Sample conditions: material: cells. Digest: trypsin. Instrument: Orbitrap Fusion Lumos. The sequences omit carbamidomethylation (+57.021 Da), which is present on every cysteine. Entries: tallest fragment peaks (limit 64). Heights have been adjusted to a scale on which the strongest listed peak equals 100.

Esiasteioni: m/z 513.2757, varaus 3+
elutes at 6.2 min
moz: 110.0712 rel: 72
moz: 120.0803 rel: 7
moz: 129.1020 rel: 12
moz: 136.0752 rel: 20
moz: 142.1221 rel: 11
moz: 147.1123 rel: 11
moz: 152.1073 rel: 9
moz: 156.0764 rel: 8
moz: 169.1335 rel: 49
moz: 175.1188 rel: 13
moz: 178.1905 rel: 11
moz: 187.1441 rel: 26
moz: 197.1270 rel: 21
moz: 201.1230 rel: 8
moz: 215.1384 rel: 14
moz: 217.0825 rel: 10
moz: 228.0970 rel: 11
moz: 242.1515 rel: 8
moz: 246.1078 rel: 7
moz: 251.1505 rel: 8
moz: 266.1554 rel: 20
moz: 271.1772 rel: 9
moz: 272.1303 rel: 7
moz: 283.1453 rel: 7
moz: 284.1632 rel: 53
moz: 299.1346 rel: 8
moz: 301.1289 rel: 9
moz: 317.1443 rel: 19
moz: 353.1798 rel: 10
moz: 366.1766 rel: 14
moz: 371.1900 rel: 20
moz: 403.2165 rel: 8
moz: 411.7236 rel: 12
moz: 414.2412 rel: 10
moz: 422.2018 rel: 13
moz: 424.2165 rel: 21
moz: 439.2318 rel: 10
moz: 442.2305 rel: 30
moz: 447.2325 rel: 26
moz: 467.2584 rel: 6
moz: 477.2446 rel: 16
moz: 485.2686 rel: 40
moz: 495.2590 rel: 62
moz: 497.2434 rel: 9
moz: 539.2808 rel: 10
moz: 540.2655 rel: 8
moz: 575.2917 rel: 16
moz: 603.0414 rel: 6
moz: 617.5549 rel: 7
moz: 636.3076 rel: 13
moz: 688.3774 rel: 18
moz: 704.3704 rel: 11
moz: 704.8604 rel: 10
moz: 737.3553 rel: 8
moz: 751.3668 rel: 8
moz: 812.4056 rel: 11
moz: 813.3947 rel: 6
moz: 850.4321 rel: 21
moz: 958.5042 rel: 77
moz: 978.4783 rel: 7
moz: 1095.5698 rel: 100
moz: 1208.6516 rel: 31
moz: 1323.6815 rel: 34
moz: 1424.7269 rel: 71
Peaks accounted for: y(1) 147.1123, y(3) 447.2325, y(4) 575.2917, y(5) 688.3774, y(8) 958.5042, y(9) 1095.5698, y(10) 1208.6516, y(11) 1323.6815, y(12) 1424.7269, b(2) 215.1384, b(7) 751.3668, b(8) 850.4321, y(1)-H2O 129.1020, b(2)-H2O 197.1270, a(2) 187.1441, internal-TD 217.0825, internal-LQ 242.1515, internal-IH 251.1505, internal-YH 301.1289, internal-DIH 366.1766, immonium H 110.0712, immonium Y 136.0752
Rank 1: LTDIHGNVLQYHK
Conf.: very strong
Other possibilities: none close
Theoretical neutral mass: 1536.8049 Da
Intensity explained: 50%
Bond coverage: 10 of 12
Neutral mass: 1536.805 Da